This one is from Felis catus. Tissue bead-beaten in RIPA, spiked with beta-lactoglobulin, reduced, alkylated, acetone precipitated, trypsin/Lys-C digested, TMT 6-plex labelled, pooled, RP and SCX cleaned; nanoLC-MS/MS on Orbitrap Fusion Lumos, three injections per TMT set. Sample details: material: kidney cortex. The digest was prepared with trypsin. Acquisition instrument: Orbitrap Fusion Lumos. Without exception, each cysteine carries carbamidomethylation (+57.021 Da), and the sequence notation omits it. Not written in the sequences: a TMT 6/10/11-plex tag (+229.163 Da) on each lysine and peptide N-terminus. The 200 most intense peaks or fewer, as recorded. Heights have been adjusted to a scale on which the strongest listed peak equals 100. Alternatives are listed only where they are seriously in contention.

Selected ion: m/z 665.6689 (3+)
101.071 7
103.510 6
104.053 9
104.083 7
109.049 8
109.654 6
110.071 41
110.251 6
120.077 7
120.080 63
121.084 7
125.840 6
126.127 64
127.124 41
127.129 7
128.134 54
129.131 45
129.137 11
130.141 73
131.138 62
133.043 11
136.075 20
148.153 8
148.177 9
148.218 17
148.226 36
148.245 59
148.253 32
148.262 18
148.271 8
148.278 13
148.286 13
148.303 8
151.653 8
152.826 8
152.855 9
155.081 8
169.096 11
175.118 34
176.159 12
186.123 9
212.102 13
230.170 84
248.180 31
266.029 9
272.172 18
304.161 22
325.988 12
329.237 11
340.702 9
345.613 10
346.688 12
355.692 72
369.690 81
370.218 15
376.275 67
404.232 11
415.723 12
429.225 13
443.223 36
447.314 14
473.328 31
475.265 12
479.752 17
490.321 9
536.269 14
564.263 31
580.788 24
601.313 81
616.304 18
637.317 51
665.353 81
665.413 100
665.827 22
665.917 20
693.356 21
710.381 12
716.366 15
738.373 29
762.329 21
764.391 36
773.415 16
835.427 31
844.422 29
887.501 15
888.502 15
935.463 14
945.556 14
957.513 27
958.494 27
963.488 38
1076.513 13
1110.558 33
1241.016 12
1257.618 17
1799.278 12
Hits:
1. QQDHFFQAAFLEER (almost certain)
PTMs: only the fixed ones
Elemental formula: C88[13C]4H132N23[15N]O26
Monoisotopic mass: 1993.9849 Da
Precursor mass error: -0.0 ppm
Intensity explained: 45%
Bond coverage: 9 of 13
Order not shown by the fragments: Q1-D3, F10-E12
Fragment ions: 101.071 [imm. Q], 110.071 [imm. H], 120.080 [imm. F], 121.084 [imm. F isotope], 126.127 [tag reporter], 127.124 [tag reporter], 127.129 [tag reporter], 128.134 [tag reporter], 129.131 [tag reporter], 129.137 [tag reporter], 130.141 [tag reporter], 131.138 [tag reporter], 175.118 [y1], 230.170 [whole tag], 304.161 [y2], 369.690 [b4++], 443.223 [b5++], 580.788 [b7++], 601.313 [b3], 616.304 [b8++], 693.356 [y5], 710.381 [a4], 738.373 [b4], 764.391 [y6], 835.427 [y7], 963.488 [y8], 1110.558 [y9], 1257.618 [y10]